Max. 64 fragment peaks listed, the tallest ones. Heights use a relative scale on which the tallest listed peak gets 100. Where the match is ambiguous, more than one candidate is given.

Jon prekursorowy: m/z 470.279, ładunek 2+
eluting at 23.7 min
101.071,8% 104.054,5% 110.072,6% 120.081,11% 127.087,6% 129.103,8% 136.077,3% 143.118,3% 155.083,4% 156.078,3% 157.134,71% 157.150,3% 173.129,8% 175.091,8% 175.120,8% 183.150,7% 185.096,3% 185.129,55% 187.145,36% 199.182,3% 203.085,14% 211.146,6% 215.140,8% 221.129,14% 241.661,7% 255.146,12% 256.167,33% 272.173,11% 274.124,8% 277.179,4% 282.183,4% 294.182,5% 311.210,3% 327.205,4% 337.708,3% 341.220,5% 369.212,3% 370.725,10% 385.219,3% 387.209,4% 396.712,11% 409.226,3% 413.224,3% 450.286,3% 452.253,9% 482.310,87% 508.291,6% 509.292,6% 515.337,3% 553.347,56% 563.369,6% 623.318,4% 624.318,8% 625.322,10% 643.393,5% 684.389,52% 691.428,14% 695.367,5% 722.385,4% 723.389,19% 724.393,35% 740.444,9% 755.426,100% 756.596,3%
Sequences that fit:
- ALAMAPIPR, probability 99%
Modifications: none | Matched intensity: 63% | Bond coverage: 6 of 8 | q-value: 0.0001 | Protein match: Acetyltransferase (SAMN02745219_02323, A0A1M6IHG4) | Position in protein: 294-302 | Precursor neutral mass: 938.543 Da
Annotated peaks: imm. M (104.054) | a2 (157.134) | internal AM-CO (175.091) | y1 (175.120) | internal PI-CO (183.150) | b2 (185.129) | internal AM (203.085) | internal PI (211.146) | y4(2+) (241.661) | y2-NH3 (255.146) | b3 (256.167) | y2 (272.173) | internal AMA (274.124) | y5(2+) (277.179) | internal API (282.183) | b4 (387.209) | internal MAPI (413.224) | y4 (482.310) | y5 (553.347) | y6 (684.389) | y7 (755.426)

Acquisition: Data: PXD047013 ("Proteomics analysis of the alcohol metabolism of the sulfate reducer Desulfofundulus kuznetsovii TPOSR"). The sample was obtained from Desulfofundulus sp. TPOSR. Experimental condition: strain: TPOSR (DSM 110707); genome: GCF_011393055.1; material: cells; treatment: lactate (20 mM) as electron donor; time: mid-exponential phase. Proteins were proteolysed with trypsin. Instrument = Orbitrap Exploris 480; fragmentation = HCD.